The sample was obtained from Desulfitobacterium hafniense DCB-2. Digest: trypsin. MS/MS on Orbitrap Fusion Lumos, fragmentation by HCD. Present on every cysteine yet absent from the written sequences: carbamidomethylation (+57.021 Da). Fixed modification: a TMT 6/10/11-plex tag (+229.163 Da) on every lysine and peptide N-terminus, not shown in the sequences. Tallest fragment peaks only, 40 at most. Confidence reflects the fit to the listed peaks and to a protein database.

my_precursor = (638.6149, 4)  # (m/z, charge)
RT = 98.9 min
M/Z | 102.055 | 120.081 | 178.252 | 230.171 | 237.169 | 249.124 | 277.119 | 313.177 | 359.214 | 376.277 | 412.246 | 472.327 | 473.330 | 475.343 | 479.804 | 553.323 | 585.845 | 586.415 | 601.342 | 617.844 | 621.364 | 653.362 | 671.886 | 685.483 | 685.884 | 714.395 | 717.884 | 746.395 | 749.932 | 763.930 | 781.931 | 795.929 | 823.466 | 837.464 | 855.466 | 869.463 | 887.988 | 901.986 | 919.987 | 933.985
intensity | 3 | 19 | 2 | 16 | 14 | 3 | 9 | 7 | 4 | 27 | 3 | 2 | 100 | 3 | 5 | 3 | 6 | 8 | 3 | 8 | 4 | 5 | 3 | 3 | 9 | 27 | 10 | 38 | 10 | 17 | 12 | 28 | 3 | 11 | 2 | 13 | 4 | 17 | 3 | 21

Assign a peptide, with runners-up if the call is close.
ELEKM[Oxidation]EAEGVFEVLPK (99%)

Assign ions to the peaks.
102.055 immonium E
120.081 immonium F
230.171 cleaved tag
237.169 y2^2
249.124 FE-CO internal
277.119 FE internal
359.214 b1
376.277 y1
473.330 y2
479.804 b4^2
553.323 b5^2
586.415 y3
601.342 b3
617.844 b6^2
653.362 b7^2
685.483 y4
717.884 b8^2
746.395 b9^2
795.929 b10^2
869.463 b11^2
933.985 b12^2

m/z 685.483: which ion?
Ion: y4. m/z: 685.483. Corresponds to the last 4 residues (VLPK), charge 1+.

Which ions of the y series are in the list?
y1, y2, y3 and y4.